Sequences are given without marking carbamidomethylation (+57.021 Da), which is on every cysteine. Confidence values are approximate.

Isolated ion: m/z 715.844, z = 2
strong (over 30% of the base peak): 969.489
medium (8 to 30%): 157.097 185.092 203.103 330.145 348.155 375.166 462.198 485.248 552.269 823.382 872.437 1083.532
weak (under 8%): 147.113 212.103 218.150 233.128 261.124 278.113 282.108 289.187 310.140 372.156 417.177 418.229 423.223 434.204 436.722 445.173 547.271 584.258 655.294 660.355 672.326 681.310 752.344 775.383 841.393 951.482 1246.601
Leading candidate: SPYNPPDLEEAAK (prob. 99%)
Monoisotopic mass: 1429.6725 Da
Precursor neutral mass: 1429.673 Da
Order taken from the database: none
Peak assignments: 147.113 y1 | 157.097 a2 | 185.092 b2 | 212.103 int. NP | 218.150 y2 | 233.128 int. PY-CO | 261.124 int. PY | 278.113 int. YN | 289.187 y3 | 310.140 int. PPD | 330.145 b3-H2O | 348.155 b3 | 375.166 int. PYN | 418.229 y4 | 423.223 int. PPDL | 434.204 a4 | 436.722 y8^2 | 445.173 b4-NH3 | 462.198 b4 | 485.248 y9^2 | 547.271 y5 | 552.269 int. PPDLE | 584.258 int. PDLEE | 655.294 int. PDLEEA | 660.355 y6 | 672.326 y12^2 | 681.310 int. PPDLEE | 775.383 y7 | 872.437 y8 | 951.482 y9-H2O | 969.489 y9 | 1083.532 y10 | 1246.601 y11

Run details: No protease was added before measurement. Data acquired on Q Exactive.